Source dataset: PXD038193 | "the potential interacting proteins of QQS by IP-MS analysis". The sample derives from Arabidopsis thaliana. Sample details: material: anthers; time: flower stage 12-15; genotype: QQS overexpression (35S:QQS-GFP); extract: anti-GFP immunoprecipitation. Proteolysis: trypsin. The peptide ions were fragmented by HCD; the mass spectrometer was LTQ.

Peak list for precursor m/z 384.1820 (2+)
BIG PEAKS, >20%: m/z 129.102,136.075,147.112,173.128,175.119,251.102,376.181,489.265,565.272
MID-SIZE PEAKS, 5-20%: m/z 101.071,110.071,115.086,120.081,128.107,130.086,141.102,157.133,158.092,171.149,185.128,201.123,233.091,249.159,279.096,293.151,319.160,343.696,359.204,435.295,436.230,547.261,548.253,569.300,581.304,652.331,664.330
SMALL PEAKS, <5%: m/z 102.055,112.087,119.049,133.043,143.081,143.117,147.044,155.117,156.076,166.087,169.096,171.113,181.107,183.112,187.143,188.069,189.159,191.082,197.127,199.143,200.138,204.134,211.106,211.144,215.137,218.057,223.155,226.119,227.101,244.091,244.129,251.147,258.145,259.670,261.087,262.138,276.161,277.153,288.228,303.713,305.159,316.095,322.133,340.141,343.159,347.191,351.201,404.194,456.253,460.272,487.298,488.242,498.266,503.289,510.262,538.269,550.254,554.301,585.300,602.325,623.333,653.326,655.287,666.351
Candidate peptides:
1. DYLGGDK - almost certain
PTMs: none | Precursor error: -0.4 ppm | Matched intensity: 33% | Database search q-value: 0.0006
Interpreted peaks: {"y1-H2O": 129.10, "y1-NH3": 130.09, "imm. Y": 136.08, "y1": 147.11, "y2-H2O": 244.13, "a2": 251.10, "b2-H2O": 261.09, "y2": 262.14, "b2": 279.10, "y3": 319.16, "int. LGGD": 343.16, "y4": 376.18, "y5": 489.27, "y6": 652.33}